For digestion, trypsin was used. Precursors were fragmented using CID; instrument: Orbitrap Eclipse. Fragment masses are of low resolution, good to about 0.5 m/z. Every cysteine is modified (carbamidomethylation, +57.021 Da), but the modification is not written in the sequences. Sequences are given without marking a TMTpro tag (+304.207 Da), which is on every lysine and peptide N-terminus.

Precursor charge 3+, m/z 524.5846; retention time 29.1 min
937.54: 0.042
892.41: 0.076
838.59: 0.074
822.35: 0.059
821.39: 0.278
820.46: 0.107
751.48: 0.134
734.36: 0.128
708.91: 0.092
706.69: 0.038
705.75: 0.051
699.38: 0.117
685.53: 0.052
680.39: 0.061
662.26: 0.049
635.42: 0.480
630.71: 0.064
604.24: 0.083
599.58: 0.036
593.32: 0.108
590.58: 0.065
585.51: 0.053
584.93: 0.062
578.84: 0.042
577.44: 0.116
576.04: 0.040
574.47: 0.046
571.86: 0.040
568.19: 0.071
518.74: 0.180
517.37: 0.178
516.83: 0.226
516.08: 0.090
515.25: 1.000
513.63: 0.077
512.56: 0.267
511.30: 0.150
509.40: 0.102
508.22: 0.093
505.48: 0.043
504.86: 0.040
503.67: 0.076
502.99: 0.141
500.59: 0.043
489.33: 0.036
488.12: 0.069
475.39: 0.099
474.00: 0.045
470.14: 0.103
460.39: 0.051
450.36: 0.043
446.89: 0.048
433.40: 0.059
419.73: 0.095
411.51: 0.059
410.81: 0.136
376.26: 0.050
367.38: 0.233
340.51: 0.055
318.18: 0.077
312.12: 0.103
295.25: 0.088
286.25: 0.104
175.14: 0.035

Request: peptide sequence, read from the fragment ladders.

Precursor at m/z 524.5846 and 3+, hence neutral mass 1570.732 Da.

From a start of water plus a proton (19.018), the y ions read from the C-terminal end:
y1 175.14: +156.12 = R
y2 312.12: +136.98 = H
y3 475.39: +163.27 = Y
y4 635.42: +160.03 = C(+57.02)
y5 734.36: +98.94 = V
y6 821.39: +87.03 = S
y7 892.41: +71.02 = A
Last y -> MH+ (whole peptide): 679.33 = an unresolved gap

Take a proton (1.007) as the start and read the b series from the N-terminus:
b(n) 433.40: +432.39 = possibly Q, or A + G, after taking off the terminal +304.21
b(n) 593.32: +159.92 = C(+57.02)
b(n) 680.39: +87.07 = S
b(n) 751.48: +71.09 = A
b(n) 838.59: +87.11 = S
b(n) 937.54: +98.95 = V

That gives <432.39>CSASVCYHR; these steps do not settle the rest.

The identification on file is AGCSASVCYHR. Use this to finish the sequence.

(tmtpro)-AG accounts for the 432.39 gap (calc. 432.266).
Whole peptide: calculated 1570.731 Da, measured 1570.732.

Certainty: confident
Ion assignments: 175.14: y1; 295.25: y2-NH3; 312.12: y2; 419.73: b6^2+; 433.40: b2; 446.89: y7^2+; 475.39: y3; 518.74: p-H2O^3+; 593.32: b3; 635.42: y4; 662.26: b4-H2O; 680.39: b4; 699.38: b10^2+; 734.36: y5; 751.48: b5; 820.46: b6-H2O; 821.39: y6; 822.35: y6 iso1; 838.59: b6; 892.41: y7; 937.54: b7